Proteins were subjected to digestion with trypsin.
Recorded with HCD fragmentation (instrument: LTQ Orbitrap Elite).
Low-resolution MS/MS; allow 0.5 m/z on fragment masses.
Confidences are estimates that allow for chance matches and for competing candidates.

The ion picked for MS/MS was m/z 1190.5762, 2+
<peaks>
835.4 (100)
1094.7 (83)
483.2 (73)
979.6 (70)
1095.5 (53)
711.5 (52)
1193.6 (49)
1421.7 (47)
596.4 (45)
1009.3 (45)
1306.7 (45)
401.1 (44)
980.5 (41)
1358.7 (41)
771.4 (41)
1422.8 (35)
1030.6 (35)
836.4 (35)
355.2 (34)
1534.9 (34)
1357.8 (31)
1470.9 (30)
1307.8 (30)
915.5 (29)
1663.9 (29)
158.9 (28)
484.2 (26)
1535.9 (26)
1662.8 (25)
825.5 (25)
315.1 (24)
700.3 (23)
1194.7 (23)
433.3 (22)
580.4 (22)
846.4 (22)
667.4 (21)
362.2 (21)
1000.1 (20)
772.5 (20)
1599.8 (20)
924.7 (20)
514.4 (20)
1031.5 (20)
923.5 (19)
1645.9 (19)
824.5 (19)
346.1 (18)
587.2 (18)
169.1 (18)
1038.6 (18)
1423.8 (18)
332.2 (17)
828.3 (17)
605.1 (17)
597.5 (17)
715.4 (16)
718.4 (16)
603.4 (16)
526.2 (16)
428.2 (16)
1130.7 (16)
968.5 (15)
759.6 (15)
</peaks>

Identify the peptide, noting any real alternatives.
1) ISYPAWQIDLVDGSPASM(ox)ANTK | 99%

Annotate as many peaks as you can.
362.2 [y3], 433.3 [y4], 580.4 [y5], 667.4 [y6], 835.4 [y8], 979.6 [y10], 1094.7 [y11], 1193.6 [y12], 1306.7 [y13], 1421.7 [y14], 711.5 [y14++], 1534.9 [y15], 1662.8 [y16], 1009.3 [y19++], 718.4 [b6], 846.4 [b7], 1645.9 [y16-NH3], 1000.1 [y19-H2O++], 346.1 [b3-H2O], 514.4 [b5-H2O], 700.3 [b6-H2O], 828.3 [b7-H2O], 836.4 [y8 iso1], 980.5 [y10 iso1], 1095.5 [y11 iso1], 1194.7 [y12 iso1], 1307.8 [y13 iso1], 1422.8 [y14 iso1], 1535.9 [y15 iso1], 1663.9 [y16 iso1]